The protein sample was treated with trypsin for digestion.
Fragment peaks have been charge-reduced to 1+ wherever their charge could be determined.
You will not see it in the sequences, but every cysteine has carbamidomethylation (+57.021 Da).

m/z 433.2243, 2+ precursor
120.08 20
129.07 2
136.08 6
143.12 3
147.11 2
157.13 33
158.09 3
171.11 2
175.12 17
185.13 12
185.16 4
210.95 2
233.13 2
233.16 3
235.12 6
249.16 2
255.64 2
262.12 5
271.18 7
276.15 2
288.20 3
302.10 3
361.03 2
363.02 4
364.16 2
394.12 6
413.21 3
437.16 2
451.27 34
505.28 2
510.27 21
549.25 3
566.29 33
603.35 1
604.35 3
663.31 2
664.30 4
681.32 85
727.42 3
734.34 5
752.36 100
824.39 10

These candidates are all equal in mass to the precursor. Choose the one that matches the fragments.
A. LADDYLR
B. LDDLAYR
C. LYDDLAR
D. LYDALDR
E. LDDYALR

Chosen: A (LADDYLR).

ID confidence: 0.99
Peak annotations:
| m/z | ion |
|---|---|
| 175.12 | y(1) +R |
| 288.20 | y(2) +L |
| 451.27 | y(3) +Y |
| 566.29 | y(4) +D |
| 681.32 | y(5) +D |
| 752.36 | y(6) +A |
| 185.13 | b(2) +LA |
| 158.09 | y(1)-NH3 |
| 271.18 | y(2)-NH3 |
| 663.31 | y(5)-H2O |
| 664.30 | y(5)-NH3 |
| 157.13 | a(2) |
| 302.10 | ADD internal |
| 394.12 | DDY internal |
| 136.08 | Y immonium |